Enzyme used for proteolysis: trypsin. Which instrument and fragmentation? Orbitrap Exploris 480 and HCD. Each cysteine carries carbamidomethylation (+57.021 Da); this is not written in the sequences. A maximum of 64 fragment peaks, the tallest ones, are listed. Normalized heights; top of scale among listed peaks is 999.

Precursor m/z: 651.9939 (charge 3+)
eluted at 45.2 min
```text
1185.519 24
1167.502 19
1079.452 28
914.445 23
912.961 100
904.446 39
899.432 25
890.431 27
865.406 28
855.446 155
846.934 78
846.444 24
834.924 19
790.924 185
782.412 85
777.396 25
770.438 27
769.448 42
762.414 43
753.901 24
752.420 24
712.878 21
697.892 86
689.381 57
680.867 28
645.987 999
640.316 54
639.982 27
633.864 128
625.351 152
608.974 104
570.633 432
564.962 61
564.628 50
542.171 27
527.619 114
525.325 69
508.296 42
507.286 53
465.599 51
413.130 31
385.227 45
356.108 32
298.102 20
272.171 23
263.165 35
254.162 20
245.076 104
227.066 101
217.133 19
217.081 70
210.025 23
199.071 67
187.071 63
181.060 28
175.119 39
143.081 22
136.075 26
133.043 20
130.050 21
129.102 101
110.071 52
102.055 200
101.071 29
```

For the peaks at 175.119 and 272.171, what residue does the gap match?
With a residue mass of 97.053, proline (P) matches the gap of 97.052.

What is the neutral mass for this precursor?
It is 1952.960 Da, since (m/z − 1.00728) × 3 gives that value.

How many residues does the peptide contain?
It contains 16 residues.

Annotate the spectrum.
| m/z | ion |
|---|---|
| 175.119 | y1 |
| 272.171 | y2 |
| 525.325 | y4 |
| 263.165 | y4^2 |
| 769.448 | y6 |
| 385.227 | y6^2 |
| 507.286 | y8^2 |
| 633.864 | y10^2 |
| 697.892 | y11^2 |
| 762.414 | y12^2 |
| 790.924 | y13^2 |
| 527.619 | y13^3 |
| 855.446 | y14^2 |
| 570.633 | y14^3 |
| 912.961 | y15^2 |
| 608.974 | y15^3 |
| 245.076 | b2 |
| 1185.519 | b10 |
| 890.431 | b15^2 |
| 254.162 | y2-H2O |
| 508.296 | y4-NH3 |
| 752.420 | y6-NH3 |
| 625.351 | y10-NH3^2 |
| 689.381 | y11-NH3^2 |
| 753.901 | y12-NH3^2 |
| 782.412 | y13-NH3^2 |
| 846.444 | y14-H2O^2 |
| 846.934 | y14-NH3^2 |
| 904.446 | y15-NH3^2 |
| 227.066 | b2-H2O |
| 356.108 | b3-H2O |
| 413.130 | b4-H2O |
| 542.171 | b5-H2O |
| 1167.502 | b10-H2O |
| 102.055 | a1 |
| 217.081 | a2 |
| 645.987 | p-H2O^3 |
| 187.071 | int(EG) |
| 101.071 | Imm-Q |

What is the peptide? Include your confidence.
EDEGEQPRPFPFPRPR
Estimated confidence: 99%